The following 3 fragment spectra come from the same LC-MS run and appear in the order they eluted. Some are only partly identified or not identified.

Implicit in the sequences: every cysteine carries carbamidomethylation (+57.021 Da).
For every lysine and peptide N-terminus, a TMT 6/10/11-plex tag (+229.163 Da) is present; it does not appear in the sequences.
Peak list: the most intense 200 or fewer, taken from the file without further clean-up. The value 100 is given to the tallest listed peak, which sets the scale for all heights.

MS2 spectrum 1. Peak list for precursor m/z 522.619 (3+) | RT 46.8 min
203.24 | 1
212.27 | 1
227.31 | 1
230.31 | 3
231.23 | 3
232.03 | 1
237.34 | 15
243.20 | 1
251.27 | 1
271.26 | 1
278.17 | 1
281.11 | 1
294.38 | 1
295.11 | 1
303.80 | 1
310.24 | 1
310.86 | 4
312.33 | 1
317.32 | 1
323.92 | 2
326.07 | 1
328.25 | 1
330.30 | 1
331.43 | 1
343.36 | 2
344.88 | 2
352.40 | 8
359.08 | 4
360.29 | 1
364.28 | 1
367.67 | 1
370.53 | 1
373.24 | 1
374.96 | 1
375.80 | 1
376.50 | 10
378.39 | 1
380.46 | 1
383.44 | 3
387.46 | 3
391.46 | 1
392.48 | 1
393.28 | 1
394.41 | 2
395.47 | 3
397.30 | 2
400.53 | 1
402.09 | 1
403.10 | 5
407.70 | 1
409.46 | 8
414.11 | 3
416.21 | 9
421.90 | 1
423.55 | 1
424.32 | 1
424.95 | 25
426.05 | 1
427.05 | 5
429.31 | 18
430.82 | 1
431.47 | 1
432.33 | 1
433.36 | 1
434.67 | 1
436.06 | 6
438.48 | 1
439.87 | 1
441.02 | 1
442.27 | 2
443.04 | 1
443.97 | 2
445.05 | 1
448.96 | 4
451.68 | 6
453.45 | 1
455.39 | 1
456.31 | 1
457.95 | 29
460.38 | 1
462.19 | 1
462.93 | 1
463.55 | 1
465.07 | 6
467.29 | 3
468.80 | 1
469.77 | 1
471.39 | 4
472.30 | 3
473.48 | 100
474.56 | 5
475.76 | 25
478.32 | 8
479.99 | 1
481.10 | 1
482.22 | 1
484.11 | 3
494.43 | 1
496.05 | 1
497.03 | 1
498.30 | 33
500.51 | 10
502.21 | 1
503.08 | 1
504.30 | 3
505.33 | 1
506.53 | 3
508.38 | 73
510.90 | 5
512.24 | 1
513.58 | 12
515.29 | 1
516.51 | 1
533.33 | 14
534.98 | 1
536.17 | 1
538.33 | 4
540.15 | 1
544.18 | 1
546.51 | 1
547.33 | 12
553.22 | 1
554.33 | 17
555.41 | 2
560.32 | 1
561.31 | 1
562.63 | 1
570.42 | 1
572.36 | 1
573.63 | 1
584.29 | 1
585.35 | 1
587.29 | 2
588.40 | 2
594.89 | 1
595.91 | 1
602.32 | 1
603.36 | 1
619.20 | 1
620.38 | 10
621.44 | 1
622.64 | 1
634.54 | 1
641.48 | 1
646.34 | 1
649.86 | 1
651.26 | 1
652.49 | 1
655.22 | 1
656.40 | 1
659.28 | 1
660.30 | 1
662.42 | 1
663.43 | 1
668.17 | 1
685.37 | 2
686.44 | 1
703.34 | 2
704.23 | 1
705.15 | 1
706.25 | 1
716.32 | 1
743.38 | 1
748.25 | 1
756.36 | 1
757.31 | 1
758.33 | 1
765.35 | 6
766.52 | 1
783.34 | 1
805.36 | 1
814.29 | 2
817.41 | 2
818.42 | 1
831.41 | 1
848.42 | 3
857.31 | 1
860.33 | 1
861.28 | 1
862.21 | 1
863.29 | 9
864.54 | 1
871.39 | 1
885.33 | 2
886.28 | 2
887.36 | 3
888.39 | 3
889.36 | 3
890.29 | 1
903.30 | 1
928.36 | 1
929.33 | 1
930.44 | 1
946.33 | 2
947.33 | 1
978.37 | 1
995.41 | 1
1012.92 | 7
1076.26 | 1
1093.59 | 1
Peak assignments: -
Suggested sequence: unassigned

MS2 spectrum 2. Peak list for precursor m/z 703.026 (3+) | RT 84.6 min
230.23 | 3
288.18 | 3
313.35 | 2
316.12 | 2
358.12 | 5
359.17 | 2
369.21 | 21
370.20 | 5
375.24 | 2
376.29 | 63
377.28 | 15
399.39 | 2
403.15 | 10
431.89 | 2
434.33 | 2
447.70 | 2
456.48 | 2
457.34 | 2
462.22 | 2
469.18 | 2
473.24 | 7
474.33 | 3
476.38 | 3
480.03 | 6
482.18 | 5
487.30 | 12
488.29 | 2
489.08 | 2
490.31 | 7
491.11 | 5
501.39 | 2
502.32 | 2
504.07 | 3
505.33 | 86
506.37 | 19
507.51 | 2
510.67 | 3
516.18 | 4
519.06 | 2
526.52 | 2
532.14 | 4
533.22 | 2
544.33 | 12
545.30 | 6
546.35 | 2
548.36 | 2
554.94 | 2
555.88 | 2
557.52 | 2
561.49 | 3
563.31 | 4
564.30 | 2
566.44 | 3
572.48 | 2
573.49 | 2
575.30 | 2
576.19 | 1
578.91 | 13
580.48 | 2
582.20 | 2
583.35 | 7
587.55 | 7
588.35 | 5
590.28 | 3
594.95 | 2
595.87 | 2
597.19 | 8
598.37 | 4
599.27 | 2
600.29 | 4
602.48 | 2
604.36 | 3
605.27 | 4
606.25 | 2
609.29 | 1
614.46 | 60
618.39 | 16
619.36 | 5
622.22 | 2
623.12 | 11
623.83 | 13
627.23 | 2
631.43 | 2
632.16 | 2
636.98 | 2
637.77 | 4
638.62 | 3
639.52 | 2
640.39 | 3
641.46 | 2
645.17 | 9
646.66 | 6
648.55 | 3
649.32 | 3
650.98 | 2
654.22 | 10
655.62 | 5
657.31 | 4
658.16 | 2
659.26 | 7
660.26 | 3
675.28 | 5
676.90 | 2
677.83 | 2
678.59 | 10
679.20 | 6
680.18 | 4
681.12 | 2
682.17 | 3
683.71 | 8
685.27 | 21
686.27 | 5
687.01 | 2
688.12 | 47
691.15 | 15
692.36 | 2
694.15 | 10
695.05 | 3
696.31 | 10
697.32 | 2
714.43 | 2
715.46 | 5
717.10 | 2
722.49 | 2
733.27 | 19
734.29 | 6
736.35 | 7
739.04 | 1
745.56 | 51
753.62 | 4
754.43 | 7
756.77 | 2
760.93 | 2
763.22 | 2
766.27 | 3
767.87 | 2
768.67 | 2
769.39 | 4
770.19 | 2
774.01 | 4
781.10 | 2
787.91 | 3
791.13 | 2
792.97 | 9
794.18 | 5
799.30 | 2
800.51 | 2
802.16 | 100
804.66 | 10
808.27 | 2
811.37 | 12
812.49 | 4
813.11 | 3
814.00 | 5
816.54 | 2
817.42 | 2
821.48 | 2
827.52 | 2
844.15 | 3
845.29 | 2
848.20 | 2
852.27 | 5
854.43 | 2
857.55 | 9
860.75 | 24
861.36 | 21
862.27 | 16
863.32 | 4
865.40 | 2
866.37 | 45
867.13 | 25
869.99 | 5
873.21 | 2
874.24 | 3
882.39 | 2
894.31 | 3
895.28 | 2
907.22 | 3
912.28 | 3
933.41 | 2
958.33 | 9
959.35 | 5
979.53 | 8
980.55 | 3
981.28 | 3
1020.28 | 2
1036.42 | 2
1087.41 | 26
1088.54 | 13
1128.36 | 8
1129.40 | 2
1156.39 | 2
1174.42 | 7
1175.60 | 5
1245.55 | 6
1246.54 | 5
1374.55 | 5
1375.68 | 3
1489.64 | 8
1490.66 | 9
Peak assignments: [(376.29, "y1"), (505.33, "y2"), (618.39, "y3"), (733.27, "y4"), (933.41, "y6"), (696.31, "b4"), (811.37, "b5"), (958.33, "b6"), (1087.41, "b7"), (544.33, "b7++"), (1245.55, "b9"), (623.12, "b9++"), (1374.55, "b10"), (688.12, "b10++"), (1489.64, "b11"), (745.56, "b11++"), (802.16, "b12++"), (487.30, "y2-H2O"), (578.91, "b8-H2O++"), (614.46, "b9-H2O++"), (792.97, "b12-H2O++"), (857.55, "b13-H2O++ or y13-NH3++"), (866.37, "b13++ or y13++"), (488.29, "y2-H2O isotope"), (506.37, "y2 isotope"), (619.36, "y3 isotope"), (697.32, "b4 isotope"), (734.29, "y4 isotope"), (812.49, "b5 isotope"), (959.35, "b6 isotope"), (1088.54, "b7 isotope"), (1246.54, "b9 isotope"), (1375.68, "b10 isotope")]
Suggested sequence: FGYVDFESAEDLEK
Chance of being right: 99%
Chemical formula: C91[13C]8H145N17[15N]2O31; Protein match: Nucleolin (NCL, P19338)

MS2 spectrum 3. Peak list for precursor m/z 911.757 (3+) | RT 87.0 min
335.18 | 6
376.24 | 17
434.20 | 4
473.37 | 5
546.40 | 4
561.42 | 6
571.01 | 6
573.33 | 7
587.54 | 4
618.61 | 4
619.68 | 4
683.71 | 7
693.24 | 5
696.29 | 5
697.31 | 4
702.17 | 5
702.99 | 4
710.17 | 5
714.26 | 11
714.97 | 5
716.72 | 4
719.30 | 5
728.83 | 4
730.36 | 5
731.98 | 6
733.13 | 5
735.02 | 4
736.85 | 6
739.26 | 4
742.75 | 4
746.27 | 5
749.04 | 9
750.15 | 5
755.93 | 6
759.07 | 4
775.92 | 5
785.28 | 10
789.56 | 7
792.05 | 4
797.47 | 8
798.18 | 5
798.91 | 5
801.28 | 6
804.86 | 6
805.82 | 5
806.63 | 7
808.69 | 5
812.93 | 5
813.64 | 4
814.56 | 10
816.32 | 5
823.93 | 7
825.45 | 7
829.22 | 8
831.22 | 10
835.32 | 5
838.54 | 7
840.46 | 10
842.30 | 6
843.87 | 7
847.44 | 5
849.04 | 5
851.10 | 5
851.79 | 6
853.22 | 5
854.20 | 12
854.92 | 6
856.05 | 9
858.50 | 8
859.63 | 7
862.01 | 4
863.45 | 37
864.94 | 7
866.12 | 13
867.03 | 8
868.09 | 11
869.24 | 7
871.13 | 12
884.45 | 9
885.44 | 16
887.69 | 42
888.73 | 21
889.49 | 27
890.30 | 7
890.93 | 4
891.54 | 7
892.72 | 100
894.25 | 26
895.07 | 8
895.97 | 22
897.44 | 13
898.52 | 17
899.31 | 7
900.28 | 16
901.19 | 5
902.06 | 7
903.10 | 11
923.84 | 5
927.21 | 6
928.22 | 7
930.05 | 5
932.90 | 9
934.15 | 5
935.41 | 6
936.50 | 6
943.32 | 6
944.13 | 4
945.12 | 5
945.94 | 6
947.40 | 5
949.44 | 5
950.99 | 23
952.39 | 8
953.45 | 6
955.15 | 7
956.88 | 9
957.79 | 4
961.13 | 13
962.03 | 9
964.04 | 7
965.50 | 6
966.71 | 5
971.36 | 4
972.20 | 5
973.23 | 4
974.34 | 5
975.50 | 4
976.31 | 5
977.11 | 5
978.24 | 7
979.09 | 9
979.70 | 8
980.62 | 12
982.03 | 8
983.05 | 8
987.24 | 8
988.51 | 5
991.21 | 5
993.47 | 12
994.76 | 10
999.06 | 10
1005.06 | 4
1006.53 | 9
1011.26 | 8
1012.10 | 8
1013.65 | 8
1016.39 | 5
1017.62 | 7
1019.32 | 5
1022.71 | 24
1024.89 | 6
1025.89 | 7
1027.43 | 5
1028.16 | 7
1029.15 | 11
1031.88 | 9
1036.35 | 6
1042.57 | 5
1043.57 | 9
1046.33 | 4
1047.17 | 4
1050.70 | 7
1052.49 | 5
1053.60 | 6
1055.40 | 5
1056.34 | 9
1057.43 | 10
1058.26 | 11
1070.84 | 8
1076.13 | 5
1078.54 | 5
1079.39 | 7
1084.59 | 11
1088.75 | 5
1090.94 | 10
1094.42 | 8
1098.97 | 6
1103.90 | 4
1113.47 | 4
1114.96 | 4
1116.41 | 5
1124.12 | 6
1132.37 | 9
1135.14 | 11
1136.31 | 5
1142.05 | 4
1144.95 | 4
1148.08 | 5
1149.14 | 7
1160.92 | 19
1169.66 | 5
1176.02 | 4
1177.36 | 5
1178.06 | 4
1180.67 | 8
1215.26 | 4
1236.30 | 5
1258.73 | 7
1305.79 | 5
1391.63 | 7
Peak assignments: -
Suggested sequence: unidentified

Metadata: The sample derives from Homo sapiens. The study examines how short (3 h) amino acid withdrawal remodels the phosphoproteome of cytosolic and nuclear fractions of HEK293T cells. Fractionated samples from fed and starved cells were combined by TMT labelling, enriched for phosphopeptides and split into high-pH fractions. The sample: strain: HEK293T; material: cells; extract: phosphopeptide enrichment (Fe-NTA); fraction: 6. For digestion, trypsin was used. Spectra were acquired by CID fragmentation; the instrument was Orbitrap Fusion Lumos. Expect fragment mass errors of up to 0.5 m/z.